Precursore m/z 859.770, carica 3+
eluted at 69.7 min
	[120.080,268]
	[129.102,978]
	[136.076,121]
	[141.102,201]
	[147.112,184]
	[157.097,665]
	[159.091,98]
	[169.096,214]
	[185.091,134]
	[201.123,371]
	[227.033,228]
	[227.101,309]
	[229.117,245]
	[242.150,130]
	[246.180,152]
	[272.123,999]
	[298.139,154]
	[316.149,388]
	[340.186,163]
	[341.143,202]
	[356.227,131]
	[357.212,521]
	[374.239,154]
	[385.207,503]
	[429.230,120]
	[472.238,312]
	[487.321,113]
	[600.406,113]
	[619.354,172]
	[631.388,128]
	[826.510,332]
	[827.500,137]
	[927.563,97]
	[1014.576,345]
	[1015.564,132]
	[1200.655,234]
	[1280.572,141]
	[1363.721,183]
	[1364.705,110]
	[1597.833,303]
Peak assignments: 147.112 -> y1 | 246.180 -> y2 | 374.239 -> y3 | 487.321 -> y4 | 600.406 -> y5 | 1200.655 -> y10 | 1363.721 -> y11 | 1597.833 -> y13 | 157.097 -> b1 | 272.123 -> b2 | 385.207 -> b3 | 472.238 -> b4 | 356.227 -> y3-H2O | 129.102 -> a1 | 357.212 -> a3 | 141.102 -> internal-PA-CO | 169.096 -> internal-PA | 185.091 -> internal-SP | 201.123 -> internal-IS | 227.101 -> internal-PE | 229.117 -> internal-DI | 242.150 -> internal-LQ | 298.139 -> internal-APE | 316.149 -> internal-DIS | 340.186 -> internal-PEL | 341.143 -> internal-PEN | 136.076 -> imm Y
Call: [+43.0058]-IDISPAPENPHYC[+57.0215]LTPELLQVK - 90%
Modified residues: carbamylation on the N-terminus and carbamidomethylation on C13 | Formula: C115H181N29O36S | Monoisotopic mass: 2576.2945 Da | Source protein: Dedicator of cytokinesis protein 7 (DOCK7, Q96N67) | Protein positions: 511-532 | Stretches of unproven order: P5-N9, P10-H11, C13-E17

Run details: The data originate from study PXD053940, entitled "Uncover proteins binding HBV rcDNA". The sample derives from Homo sapiens. Conditions of this sample: strain: HepG2-NTCP-K7; material: cell extract; time: 5 min; extract: streptavidin bead pull-down, urea elution. The digest was prepared with trypsin. Tandem mass spectra were obtained on Orbitrap Exploris 480 by means of HCD fragmentation.